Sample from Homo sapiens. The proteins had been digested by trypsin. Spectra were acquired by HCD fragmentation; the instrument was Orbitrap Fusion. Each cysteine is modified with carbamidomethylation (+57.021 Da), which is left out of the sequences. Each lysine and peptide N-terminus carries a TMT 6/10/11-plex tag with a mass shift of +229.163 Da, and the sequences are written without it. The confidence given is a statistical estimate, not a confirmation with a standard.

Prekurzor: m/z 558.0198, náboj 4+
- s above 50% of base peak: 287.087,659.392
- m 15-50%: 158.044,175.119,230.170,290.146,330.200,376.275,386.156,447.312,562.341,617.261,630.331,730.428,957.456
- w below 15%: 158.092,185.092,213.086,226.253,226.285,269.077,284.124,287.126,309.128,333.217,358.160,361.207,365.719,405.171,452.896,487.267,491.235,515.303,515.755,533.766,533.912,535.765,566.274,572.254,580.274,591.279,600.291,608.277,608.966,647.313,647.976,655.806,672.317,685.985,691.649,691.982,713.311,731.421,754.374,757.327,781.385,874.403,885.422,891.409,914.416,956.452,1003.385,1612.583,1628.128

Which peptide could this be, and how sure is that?
LGDDEDREPSLRPDDDR
Chance of being right: 99%

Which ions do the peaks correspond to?
ion	m/z
y1-17	158.092
y1	175.119
intact tag	230.170
y2	290.146
y5(2+)	309.128
y3	405.171
b3	515.303
b7(2+)	515.755
y13(3+)	533.912
y9(2+)	535.765
y14(3+)	572.254
b8(2+)	580.274
y10-18(2+)	591.279
y10(2+)	600.291
b14(3+)	608.966
y5	617.261
b4	630.331
b15(3+)	647.313
b10(2+)	672.317
b6	874.403
y8-17	956.452